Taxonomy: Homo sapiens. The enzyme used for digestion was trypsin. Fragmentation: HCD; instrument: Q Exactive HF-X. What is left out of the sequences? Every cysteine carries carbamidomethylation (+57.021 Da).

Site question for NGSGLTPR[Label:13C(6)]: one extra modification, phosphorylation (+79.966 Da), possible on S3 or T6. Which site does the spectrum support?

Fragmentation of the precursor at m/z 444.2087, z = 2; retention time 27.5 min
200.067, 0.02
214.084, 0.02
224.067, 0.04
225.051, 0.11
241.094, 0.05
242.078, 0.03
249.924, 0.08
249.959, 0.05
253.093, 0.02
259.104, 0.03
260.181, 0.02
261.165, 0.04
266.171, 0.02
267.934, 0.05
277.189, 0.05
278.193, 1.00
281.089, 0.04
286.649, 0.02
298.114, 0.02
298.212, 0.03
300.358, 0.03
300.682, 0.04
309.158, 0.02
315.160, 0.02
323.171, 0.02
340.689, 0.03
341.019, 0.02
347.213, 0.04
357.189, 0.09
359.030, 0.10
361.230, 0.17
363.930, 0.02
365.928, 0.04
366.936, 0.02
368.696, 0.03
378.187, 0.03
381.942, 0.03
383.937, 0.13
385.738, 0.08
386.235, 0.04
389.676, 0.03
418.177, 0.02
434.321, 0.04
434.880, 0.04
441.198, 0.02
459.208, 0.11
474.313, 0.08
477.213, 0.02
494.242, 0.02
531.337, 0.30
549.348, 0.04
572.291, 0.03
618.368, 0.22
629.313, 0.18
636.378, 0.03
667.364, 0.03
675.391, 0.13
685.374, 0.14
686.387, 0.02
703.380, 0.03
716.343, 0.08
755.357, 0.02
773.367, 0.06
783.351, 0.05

The peptide is NGSGLT[Phospho]PR[Label:13C(6)]; the site is T6. Supporting ion data: y3+ at 459.208, y4+ at 572.291 and y5+ at 629.313. Fit: T6, not S3.

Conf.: near certain
Ions assigned:
* 278.19 = y2+
* 531.34 = y5-H3PO4+
* 618.37 = y6-H3PO4+
* 629.31 = y5+
* 361.23 = y3-H3PO4+
* 675.39 = y7-H3PO4+
* 459.21 = y3+
* 474.31 = y4-H3PO4+
* 716.34 = y6+
* 773.37 = y7+
* 241.09 = b3-H2O+
* 261.17 = y2-NH3+
* 572.29 = y4+
* 242.08 = b3-NH3+
* 259.10 = b3+
* 298.11 = b4-H2O+
* 755.36 = y7-H2O+
* 260.18 = y2-H2O+
* 315.16 = y5++
* 286.65 = y4++
* 441.20 = y3-H2O+
* 266.17 = y5-H3PO4++